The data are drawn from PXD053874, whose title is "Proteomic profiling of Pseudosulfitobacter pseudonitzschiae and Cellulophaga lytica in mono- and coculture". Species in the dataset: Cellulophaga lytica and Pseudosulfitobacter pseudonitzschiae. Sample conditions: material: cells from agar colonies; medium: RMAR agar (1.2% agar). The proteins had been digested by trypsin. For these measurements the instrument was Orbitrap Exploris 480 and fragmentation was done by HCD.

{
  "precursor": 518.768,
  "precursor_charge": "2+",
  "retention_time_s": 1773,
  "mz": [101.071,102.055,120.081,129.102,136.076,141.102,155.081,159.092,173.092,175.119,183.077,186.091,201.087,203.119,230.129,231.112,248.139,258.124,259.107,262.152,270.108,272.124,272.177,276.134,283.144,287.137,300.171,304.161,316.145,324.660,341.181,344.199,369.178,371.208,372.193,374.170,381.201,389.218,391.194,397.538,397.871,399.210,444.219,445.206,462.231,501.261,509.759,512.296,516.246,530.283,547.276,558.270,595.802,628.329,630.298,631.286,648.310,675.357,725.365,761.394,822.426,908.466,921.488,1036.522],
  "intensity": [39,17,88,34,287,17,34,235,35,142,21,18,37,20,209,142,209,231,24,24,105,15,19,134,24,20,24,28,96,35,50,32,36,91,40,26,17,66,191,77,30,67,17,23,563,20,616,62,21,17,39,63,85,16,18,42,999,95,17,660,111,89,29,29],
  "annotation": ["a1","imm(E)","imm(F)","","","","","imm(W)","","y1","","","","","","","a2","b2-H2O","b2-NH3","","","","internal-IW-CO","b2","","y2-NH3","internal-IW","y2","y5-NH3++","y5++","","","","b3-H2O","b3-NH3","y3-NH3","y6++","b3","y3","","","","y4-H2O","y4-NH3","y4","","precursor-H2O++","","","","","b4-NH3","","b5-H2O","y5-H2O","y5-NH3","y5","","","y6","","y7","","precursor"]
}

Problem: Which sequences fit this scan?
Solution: QFIWASER (prob. 99%)

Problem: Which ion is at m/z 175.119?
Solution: That's y1 at m/z 175.119, in other words the last residue (R), charge 1+.

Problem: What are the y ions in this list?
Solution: y1, y2, y3, y4, y5, y6 and y7.